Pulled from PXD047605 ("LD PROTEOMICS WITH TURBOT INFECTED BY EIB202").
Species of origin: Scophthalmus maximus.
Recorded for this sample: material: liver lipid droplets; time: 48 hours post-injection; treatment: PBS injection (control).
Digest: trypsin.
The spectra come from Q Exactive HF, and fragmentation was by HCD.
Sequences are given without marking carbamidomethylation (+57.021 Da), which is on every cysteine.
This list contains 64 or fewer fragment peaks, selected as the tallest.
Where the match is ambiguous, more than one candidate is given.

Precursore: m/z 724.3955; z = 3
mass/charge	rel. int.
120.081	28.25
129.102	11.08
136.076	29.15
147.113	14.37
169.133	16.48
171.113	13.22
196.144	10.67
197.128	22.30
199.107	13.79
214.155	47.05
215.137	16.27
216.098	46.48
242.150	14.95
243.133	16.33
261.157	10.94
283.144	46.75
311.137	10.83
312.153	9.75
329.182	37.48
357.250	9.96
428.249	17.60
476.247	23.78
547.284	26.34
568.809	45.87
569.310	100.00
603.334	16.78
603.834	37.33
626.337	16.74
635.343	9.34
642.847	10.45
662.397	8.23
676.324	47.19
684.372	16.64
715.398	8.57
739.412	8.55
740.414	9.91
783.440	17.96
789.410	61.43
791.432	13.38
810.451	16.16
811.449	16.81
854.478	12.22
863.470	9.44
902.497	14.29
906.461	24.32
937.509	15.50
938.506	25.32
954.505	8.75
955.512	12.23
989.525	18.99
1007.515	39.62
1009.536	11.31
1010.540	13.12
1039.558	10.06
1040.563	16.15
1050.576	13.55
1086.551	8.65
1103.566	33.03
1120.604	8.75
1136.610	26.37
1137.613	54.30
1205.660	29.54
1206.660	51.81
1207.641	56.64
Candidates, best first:
1. SQLVQQVATINSLLEASQNK	0.99
Modified residues: none | Chemical formula: C92H159N27O33 | Theoretical neutral mass: 2170.1594 Da | Explained intensity: 33% | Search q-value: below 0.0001 | Observed mass: 2170.165 Da | Order taken from the database: S1-Q2, S17-Q18
Ions assigned: 129.102: y1-H2O, 147.113: y1, 216.098: b2, 261.157: y2, 312.153: b3-NH3, 329.182: b3, 428.249: b4, 476.247: y4, 547.284: y5, 676.324: y6, 684.372: b6, 783.440: b7, 789.410: y7, 854.478: b8, 863.470: y16-H2O^2, 902.497: y8, 937.509: b9-H2O, 938.506: b9-NH3, 955.512: b9, 989.525: y9, 1086.551: y10-NH3, 1103.566: y10